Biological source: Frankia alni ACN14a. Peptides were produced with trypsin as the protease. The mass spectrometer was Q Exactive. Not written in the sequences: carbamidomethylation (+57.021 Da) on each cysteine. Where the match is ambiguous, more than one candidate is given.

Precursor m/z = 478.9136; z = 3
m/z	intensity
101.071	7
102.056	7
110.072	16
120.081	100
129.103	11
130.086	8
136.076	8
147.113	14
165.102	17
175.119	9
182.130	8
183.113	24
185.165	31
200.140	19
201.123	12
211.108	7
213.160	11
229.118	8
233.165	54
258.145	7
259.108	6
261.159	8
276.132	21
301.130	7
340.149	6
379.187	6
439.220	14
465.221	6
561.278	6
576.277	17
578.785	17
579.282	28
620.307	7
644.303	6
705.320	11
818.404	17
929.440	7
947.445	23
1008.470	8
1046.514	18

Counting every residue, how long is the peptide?
Residues: 11.

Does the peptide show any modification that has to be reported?
No, there is none to report.

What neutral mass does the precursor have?
Using (m/z − 1.00728) × 3, the mass is 1433.719 Da.

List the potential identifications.
LFQVELEHYEK (prob. 99%)

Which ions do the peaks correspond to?
101.071 is imm. Q, 102.056 is imm. E, 110.072 is imm. H, 120.081 is imm. F, 129.103 is y1-H2O, 130.086 is y1-NH3, 136.076 is imm. Y, 147.113 is y1, 201.123 is internal VE-CO, 211.108 is y3-H2O++, 229.118 is internal VE, 233.165 is a2, 258.145 is y2-H2O, 261.159 is b2, 276.132 is internal FQ, 301.130 is internal HY, 439.220 is y3, 465.221 is y7-H2O++, 576.277 is y4, 578.785 is y9-H2O++, 579.282 is y9-NH3++, 705.320 is y5, 818.404 is y6, 929.440 is y7-H2O, 947.445 is y7, 1046.514 is y8

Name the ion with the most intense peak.
For m/z 120.081, the assignment is imm. F: the immonium ion of phenylalanine.

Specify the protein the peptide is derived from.
Proteasome subunit beta (prcB, Q0RLT7), residues 110 to 120.